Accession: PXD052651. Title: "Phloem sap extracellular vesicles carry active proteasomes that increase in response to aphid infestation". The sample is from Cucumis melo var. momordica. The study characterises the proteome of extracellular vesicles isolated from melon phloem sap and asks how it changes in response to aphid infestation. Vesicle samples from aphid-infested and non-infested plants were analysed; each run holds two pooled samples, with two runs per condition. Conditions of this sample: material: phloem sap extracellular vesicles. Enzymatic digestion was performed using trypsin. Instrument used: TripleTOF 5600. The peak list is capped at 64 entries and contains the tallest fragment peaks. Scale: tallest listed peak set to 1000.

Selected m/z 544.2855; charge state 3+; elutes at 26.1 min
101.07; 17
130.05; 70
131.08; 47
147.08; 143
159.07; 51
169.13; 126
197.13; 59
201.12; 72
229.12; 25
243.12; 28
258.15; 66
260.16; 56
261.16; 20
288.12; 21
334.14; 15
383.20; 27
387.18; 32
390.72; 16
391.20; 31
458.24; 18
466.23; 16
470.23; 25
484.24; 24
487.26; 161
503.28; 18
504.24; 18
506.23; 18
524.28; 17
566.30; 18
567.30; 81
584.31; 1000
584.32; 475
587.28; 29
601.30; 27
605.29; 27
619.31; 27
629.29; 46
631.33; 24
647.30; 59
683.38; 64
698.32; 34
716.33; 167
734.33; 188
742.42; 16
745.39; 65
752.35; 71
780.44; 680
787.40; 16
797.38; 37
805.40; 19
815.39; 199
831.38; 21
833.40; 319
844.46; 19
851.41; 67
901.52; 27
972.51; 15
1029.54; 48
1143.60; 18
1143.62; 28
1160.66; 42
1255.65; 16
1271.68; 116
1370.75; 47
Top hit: EVTATYSVPVPPNTR [highly likely]
Modifications: none
Chemical formula: C72H115N19O24
Calculated monoisotopic mass: 1629.8362 Da
Explained intensity: 48%
Bonds covered: 6 of 14
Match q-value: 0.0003
From protein: Agglutinin domain-containing protein (E5676_scaffold266G001170, A0A5A7TF97)
Residues: 393-407
Protein's organism: Cucumis melo
Precursor neutral mass: 1629.835 Da
Residues whose order the peaks leave open: E1-V2, T3-S7, P12-R15
Fragment matches: 169.13 VP-CO internal; 197.13 VP internal; 201.12 a2; 229.12 b2; 258.15 y2-H2O; 390.72 y7++; 470.23 y4-NH3; 484.24 b5-H2O; 487.26 y4; 566.30 y5-H2O; 584.32 y5; 647.30 b6-H2O; 683.38 y6; 734.33 b7-H2O; 752.35 b7; 780.44 y7; 833.40 b8-H2O; 851.41 b8; 1029.54 b10-H2O